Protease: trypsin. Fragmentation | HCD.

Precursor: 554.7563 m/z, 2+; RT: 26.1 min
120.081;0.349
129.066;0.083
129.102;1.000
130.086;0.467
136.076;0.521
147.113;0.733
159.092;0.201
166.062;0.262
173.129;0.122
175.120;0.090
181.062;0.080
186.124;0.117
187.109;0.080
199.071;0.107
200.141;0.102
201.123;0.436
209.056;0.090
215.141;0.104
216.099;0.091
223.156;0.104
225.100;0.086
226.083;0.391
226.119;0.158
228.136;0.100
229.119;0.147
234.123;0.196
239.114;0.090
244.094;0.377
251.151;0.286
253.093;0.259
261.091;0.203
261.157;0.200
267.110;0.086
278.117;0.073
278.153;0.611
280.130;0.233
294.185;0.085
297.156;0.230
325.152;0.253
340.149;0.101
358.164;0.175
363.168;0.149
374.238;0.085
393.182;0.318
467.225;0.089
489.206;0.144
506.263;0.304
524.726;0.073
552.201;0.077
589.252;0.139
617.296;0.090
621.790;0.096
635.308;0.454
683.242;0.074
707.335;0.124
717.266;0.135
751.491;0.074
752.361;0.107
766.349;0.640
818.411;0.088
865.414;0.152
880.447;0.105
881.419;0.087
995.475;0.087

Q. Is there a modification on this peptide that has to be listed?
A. No modification to report.

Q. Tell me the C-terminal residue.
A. Lysine, symbol K.

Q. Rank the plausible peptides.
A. ENVMEIDMK - 99%

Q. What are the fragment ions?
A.
| m/z | ion |
|---|---|
| 129.102 | y1-H2O+ |
| 130.086 | y1-NH3+ |
| 147.113 | y1+ |
| 216.099 | a2+ |
| 226.083 | b2-H2O+ |
| 244.094 | b2+ |
| 278.153 | y2+ |
| 325.152 | b3-H2O+ |
| 340.149 | internal EID-H2O |
| 358.164 | internal EID |
| 393.182 | y3+ |
| 489.206 | internal MEID |
| 506.263 | y4+ |
| 617.296 | y5-H2O+ |
| 635.308 | y5+ |
| 766.349 | y6+ |
| 865.414 | y7+ |

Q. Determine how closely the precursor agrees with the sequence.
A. With a calculated m/z of 554.7543, the error comes to +3.6 ppm.

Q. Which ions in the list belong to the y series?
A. y1, y2, y3, y4, y5, y6 and y7.